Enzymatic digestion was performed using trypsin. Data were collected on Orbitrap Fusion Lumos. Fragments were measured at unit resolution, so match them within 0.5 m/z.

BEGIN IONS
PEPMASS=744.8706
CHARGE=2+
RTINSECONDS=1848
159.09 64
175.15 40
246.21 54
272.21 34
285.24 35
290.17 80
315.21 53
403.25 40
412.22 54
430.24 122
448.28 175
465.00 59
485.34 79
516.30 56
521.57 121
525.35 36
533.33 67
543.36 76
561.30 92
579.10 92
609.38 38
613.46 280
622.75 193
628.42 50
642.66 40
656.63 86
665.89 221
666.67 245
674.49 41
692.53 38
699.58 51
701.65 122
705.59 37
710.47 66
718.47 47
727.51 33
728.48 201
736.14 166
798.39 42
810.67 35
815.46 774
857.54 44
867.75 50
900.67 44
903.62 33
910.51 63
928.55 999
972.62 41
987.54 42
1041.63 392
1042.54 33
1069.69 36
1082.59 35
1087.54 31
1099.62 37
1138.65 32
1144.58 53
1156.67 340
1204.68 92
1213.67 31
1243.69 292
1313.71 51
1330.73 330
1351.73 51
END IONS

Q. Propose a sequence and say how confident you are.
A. SASSDILSDKYFR - very high, 99%

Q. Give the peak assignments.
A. 159.09: b2, 175.15: y1, 246.21: b3, 315.21: b4-H2O, 430.24: b5-H2O, 448.28: b5, 465.00: y7^2, 485.34: y3, 521.57: y8^2, 533.33: a6, 543.36: b6-H2O, 561.30: b6, 579.10: y9^2, 613.46: y4, 622.75: y10^2, 665.89: y11^2, 674.49: b7, 701.65: y12^2, 710.47: y5-H2O, 728.48: y5, 736.14: parent-H2O^2, 798.39: y6-NH3, 815.46: y6, 910.51: y7-H2O, 928.55: y7, 987.54: b10-NH3, 1041.63: y8, 1042.54: y8+i, 1138.65: y9-H2O, 1156.67: y9, 1243.69: y10, 1313.71: y11-NH3, 1330.73: y11

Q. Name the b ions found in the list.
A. b2, b3, b5, b6 and b7.

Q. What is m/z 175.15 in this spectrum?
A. The ion at m/z 175.15 is y1, corresponding to the last residue (R), charge 1+.

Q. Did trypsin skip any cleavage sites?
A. Missed cleavages: 1; C-terminal to K10.